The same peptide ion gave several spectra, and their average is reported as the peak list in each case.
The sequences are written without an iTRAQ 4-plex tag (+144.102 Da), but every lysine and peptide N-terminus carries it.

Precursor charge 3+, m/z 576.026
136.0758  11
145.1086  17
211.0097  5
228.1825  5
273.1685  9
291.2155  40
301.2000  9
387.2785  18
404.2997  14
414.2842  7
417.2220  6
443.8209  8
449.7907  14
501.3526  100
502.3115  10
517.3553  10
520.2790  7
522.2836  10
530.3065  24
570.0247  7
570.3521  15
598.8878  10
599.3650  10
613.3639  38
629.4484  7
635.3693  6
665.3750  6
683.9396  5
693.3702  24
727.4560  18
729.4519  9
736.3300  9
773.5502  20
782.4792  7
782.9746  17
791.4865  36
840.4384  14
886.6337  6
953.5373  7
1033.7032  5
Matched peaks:
y1+	291.2155
y2+	404.2997
y3+	501.3526
y4+	773.5502
y4++	387.2785
y5+	886.6337
y5++	443.8209
y6+	1033.7032
y6++	517.3553
y7++	598.8878
y9++	683.9396
y10++	727.4560
b1+	273.1685
b3+	417.2220
b4+	530.3065
b5+	693.3702
b6+	840.4384
b8++	613.3639
a4+	502.3115
a5+	665.3750
parent-H2O+++	570.0247
parent-NH3+++	570.3521
imm(Y)	136.0758
cleaved tag	145.1086
Sequences that fit: {"QSGLYFIKPLK": "firm"}
Formula: C75[13C]9H136N17[15N]3O18; Intensity explained: 73%; Stretches of unproven order: none

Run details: Sample source (organism): Plasmodium falciparum. Spectra were acquired by HCD fragmentation.